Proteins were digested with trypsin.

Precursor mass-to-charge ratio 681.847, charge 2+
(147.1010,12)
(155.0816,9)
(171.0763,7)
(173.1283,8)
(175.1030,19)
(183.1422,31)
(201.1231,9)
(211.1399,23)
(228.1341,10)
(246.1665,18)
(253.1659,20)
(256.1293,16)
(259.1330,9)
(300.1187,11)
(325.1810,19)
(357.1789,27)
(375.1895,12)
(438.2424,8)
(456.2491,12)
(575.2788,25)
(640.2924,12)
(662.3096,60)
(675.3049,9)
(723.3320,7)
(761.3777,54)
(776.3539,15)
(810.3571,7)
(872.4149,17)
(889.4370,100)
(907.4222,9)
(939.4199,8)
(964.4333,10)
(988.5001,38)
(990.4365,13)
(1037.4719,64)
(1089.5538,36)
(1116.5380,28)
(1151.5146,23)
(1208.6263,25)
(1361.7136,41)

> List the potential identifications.
SSVTVQVSPTSDR (secure)

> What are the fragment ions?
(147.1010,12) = unknown
(155.0816,9) = unknown
(171.0763,7) = unknown
(173.1283,8) = int(VT-CO)
(175.1030,19) = unknown
(183.1422,31) = unknown
(201.1231,9) = int(VT)
(211.1399,23) = unknown
(228.1341,10) = int(VQ)
(246.1665,18) = unknown
(253.1659,20) = unknown
(256.1293,16) = b3-H2O
(259.1330,9) = unknown
(300.1187,11) = unknown
(325.1810,19) = unknown
(357.1789,27) = b4-H2O
(375.1895,12) = b4
(438.2424,8) = unknown
(456.2491,12) = b5-H2O
(575.2788,25) = y5
(640.2924,12) = unknown
(662.3096,60) = y6
(675.3049,9) = unknown
(723.3320,7) = unknown
(761.3777,54) = y7
(776.3539,15) = unknown
(810.3571,7) = unknown
(872.4149,17) = y8-NH3
(889.4370,100) = y8
(907.4222,9) = unknown
(939.4199,8) = unknown
(964.4333,10) = unknown
(988.5001,38) = y9
(990.4365,13) = unknown
(1037.4719,64) = unknown
(1089.5538,36) = y10
(1116.5380,28) = unknown
(1151.5146,23) = unknown
(1208.6263,25) = unknown
(1361.7136,41) = unknown

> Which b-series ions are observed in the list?
b4.